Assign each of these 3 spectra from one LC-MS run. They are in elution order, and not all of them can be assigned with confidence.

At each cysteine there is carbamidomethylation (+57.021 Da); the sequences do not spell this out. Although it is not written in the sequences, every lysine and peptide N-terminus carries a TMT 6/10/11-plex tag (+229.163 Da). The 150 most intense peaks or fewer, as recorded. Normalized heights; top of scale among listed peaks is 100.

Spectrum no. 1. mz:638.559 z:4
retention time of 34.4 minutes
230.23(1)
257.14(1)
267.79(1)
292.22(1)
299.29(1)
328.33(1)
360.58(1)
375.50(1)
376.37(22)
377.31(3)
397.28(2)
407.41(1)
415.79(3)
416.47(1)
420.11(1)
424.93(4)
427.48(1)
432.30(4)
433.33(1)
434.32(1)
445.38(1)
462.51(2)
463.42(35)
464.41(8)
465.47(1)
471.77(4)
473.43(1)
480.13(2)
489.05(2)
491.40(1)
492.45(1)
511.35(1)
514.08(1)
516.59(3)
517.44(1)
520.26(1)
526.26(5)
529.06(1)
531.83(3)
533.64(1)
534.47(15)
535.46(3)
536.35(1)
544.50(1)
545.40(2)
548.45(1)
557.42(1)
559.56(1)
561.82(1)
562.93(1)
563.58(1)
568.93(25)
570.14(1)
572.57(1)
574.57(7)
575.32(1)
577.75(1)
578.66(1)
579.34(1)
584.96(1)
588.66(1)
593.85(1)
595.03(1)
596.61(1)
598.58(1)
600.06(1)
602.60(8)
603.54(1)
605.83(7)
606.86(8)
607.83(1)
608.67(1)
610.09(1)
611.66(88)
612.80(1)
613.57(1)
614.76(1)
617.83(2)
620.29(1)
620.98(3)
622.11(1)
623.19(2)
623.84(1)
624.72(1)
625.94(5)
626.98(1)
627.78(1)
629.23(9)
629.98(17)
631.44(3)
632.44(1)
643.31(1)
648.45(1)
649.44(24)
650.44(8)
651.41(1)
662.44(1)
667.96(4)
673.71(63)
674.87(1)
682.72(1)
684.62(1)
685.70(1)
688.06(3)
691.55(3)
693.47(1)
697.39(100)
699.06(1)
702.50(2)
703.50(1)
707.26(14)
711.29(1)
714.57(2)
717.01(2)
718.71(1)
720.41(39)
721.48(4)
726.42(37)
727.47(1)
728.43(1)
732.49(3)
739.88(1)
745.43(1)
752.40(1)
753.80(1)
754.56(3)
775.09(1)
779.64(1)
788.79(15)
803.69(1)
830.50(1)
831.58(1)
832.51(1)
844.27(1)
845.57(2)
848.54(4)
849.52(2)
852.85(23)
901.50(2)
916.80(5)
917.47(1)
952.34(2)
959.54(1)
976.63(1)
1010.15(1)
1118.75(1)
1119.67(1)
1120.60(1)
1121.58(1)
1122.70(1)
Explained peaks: nothing assigned
Assignment: no confident match
Measured neutral mass: 2550.207 Da

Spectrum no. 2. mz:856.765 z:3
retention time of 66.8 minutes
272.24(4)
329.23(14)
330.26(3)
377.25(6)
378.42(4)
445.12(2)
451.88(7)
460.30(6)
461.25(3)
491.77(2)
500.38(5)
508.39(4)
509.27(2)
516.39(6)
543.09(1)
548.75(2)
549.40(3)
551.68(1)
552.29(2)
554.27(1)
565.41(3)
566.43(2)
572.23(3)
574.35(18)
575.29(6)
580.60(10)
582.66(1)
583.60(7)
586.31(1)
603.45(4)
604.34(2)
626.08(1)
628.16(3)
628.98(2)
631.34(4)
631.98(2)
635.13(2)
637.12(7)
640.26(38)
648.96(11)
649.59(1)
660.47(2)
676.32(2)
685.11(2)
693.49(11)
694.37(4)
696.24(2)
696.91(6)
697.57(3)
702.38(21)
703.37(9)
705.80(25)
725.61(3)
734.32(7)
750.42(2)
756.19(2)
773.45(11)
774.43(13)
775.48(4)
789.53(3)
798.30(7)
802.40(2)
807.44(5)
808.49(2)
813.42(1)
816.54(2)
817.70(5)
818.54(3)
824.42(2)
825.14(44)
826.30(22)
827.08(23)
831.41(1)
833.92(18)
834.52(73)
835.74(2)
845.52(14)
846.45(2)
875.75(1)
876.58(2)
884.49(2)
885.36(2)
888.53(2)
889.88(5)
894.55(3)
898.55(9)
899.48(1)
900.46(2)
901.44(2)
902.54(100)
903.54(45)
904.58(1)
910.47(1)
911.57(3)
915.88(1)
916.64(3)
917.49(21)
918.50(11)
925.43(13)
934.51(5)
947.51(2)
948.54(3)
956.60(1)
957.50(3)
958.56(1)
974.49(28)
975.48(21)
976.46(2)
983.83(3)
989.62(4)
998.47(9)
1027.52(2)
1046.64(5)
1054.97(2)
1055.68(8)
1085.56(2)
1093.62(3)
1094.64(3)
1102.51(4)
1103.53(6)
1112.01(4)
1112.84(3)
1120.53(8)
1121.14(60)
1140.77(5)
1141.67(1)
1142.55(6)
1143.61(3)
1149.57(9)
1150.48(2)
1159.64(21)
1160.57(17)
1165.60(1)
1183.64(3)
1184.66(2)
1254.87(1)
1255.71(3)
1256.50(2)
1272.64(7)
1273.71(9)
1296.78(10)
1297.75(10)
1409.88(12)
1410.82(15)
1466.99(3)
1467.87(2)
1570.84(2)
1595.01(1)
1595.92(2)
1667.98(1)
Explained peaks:
272.24: y2
329.23: y3
460.30: y4
461.25: y4 M+1
516.39: b3
574.35: y5
575.29: y5 M+1
580.60: y12²⁺
603.45: b4
604.34: b4 M+1
648.96: b11²⁺
693.49: y14²⁺
702.38: y6
703.37: y6 M+1
705.80: b12²⁺
773.45: y7
774.43: b6
775.48: b6 M+1
825.14: y17-H2O²⁺
833.92: y17²⁺
902.54: b7
903.54: b7 M+1
917.49: y9
918.50: y9 M+1
957.50: y10-NH3
958.56: y10-NH3 M+1
974.49: y10
975.48: y10 M+1
998.47: b19²⁺
1102.51: y11
1120.53: b21²⁺
1142.55: y12-NH3
1143.61: y12-NH3 M+1
1159.64: y12
1160.57: y12 M+1
1183.64: b10
1184.66: b10 M+1
1272.64: y13
1296.78: b11
1297.75: b11 M+1
1409.88: b12
Assignment: SQASGNQPPSILGQGGSAQNMGPR
How sure: 0.99
Measured neutral mass: 2567.273 Da | Order not fixed by the main ion series: S1-A3, G5-N6, P8-S10, G16-S17, P23-R24

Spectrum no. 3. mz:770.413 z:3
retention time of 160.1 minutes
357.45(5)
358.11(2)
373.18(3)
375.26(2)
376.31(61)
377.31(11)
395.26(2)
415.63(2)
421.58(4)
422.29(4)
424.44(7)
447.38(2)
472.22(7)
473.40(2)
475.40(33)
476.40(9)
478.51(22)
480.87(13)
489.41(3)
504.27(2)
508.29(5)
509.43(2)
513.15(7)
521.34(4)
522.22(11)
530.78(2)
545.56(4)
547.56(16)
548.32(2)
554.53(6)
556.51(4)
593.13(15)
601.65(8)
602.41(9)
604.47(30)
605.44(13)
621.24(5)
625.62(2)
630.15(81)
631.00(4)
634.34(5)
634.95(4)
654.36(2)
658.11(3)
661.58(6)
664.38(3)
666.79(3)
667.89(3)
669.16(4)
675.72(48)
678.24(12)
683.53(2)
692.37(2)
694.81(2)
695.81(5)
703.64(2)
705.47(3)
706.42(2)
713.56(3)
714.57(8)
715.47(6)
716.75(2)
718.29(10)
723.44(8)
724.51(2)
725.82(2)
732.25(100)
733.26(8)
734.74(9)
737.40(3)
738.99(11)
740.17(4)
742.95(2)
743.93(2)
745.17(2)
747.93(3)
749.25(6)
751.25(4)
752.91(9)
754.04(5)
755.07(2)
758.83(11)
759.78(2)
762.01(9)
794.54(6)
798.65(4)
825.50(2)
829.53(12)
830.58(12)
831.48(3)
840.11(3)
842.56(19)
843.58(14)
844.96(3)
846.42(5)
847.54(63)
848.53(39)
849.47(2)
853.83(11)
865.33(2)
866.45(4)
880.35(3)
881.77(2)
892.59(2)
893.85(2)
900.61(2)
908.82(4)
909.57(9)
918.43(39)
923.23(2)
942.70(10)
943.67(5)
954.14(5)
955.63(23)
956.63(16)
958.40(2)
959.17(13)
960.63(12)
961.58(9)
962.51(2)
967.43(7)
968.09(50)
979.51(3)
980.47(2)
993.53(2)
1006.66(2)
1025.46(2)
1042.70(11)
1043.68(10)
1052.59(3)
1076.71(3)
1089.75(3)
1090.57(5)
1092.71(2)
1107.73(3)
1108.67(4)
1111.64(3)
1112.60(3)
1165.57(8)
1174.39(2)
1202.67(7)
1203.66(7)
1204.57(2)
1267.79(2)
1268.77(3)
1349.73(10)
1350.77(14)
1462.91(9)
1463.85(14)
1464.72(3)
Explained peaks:
376.31: y1
377.31: y1 M+1
475.40: y2
476.40: y2 M+1
478.51: b6²⁺
480.87: y6²⁺
522.22: b7²⁺
604.47: y3
605.44: y3 M+1
675.72: b9²⁺
678.24: y9²⁺
714.57: b4 or y4-H2O
732.25: b10²⁺
734.74: y10²⁺
825.50: b5-NH3
829.53: y5-H2O
830.58: y5-NH3
831.48: y5-NH3 M+1
842.56: b5
847.54: y5
848.53: y5 M+1
853.83: b12²⁺
918.43: b13²⁺
942.70: y6-H2O
955.63: b6
956.63: b6 M+1
960.63: y6
961.58: y6 M+1
1042.70: b7
1107.73: y7
1202.67: b8
1267.79: y8
1349.73: b9
1462.91: b10
Assignment: ENQLQLSCFIN[Deamidated]QEVK
How sure: 0.50
Next best: ENQLQLSCFINQ[Deamidated]EVK - 0.45
The peaks do not settle the modification site.
Measured neutral mass: 2308.217 Da

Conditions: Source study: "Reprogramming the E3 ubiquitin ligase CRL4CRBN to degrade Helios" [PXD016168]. Sampled organism(s): Homo sapiens. Recorded for this sample: run type: fraction series; strain: Jurkat; material: cells; health: T-cell acute lymphoblastic leukemia cell line; time: 4 hours; tmt channels: vehicle (DMSO) x3, ALV1 1 µM, ALV2 1 µM; fraction: 13. Protein cleavage by trypsin. Note that the data were acquired on Orbitrap Fusion Lumos with CID fragmentation. Fragment masses are of low resolution, good to about 0.5 m/z.